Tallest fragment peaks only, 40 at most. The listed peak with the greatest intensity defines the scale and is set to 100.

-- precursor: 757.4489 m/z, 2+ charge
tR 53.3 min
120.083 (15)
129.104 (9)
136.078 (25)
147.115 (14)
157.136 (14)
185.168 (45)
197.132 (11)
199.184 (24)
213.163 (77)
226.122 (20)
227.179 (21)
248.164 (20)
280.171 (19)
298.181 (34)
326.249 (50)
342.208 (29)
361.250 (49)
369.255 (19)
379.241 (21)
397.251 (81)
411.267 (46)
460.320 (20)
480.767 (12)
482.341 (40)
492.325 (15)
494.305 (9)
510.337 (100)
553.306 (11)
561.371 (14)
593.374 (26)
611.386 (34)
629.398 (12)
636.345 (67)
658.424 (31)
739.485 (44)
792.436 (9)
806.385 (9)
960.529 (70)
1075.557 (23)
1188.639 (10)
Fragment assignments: 129.104 y1-H2O, 136.078 immonium Y, 147.115 y1, 185.168 a2, 213.163 b2, 226.122 PAG internal, 326.249 b3, 342.208 LLD internal, 480.767 y9++, 636.345 y5, 792.436 y7, 960.529 y9, 1075.557 y10, 1188.639 y11
What it could be:
  VILLDPAGVPYTQK: confident, 98%
Mods: none
Elemental formula: C71H116N16O20
Calculated mass: 1512.8552 Da
Intensity explained: 38%
Bonds covered: 7 of 13
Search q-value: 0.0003
Species: Brochothrix thermosphacta
Measured neutral mass: 1512.883 Da
Residues the ladder does not order: V1-I2, P6-A7, G8-V9, P10-Q13

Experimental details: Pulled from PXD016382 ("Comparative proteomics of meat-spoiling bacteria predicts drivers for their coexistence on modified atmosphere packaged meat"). The sample: material: bacterial cells; medium: meat simulation medium; time: exponential growth phase. Enzyme: trypsin. MS2 spectra: HCD, acquired on Q Exactive HF-X.